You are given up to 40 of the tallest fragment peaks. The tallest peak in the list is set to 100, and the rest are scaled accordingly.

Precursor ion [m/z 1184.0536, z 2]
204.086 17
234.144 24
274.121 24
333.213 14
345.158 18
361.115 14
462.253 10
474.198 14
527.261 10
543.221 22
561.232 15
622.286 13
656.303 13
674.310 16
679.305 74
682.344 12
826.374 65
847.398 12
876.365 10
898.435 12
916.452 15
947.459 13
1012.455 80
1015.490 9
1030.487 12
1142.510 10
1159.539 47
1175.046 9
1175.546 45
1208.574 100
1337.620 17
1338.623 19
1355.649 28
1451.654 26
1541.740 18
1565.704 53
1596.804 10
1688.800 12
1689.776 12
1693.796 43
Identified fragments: 234.144 = y2, 333.213 = y3, 462.253 = y4, 622.286 = y5, 679.305 = y6, 826.374 = y7, 1012.455 = y8, 1208.574 = y10, 1337.620 = y11, 1451.654 = y12, 1565.704 = y13, 1693.796 = y14, 847.398 = y14(2+), 947.459 = y16(2+), 274.121 = b2, 345.158 = b3, 474.198 = b4, 561.232 = b5, 674.310 = b6, 916.452 = b8, 1030.487 = b9, 1159.539 = b10, 1355.649 = b12, 1541.740 = b13, 1688.800 = b14, 543.221 = b5-H2O, 656.303 = b6-H2O, 898.435 = b8-H2O, 1142.510 = b10-NH3, 1338.623 = b12-NH3, 1175.046 = p-H2O(2+), 1175.546 = p-NH3(2+), 361.115 = internal-C(cam)AE
Candidates, best first: {"LC(cam)AESIKNNEPVWFGC(cam)EVSK": "confident, 99%"}
Modified residues: carbamidomethylation on C2 and carbamidomethylation on C16
Elemental formula: C103H159N27O33S2
Intensity explained: 92%
Backbone bonds with an ion: 16 of 19
Protein match: Bleomycin hydrolase (100117484, A0A7M7H9Q7)
Location: 314-333
Residues whose order the peaks leave open: L1-C2, P11-V12, S19-K20

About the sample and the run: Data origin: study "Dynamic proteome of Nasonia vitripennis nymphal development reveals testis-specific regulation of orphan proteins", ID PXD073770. The sample was obtained from Nasonia vitripennis. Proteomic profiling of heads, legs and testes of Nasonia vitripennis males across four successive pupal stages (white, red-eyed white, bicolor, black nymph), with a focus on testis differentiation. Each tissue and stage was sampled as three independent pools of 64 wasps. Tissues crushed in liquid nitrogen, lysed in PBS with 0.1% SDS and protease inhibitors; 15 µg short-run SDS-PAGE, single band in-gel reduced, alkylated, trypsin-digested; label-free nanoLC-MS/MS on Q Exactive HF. The proteins had been digested by trypsin. Instrument: Q Exactive HF.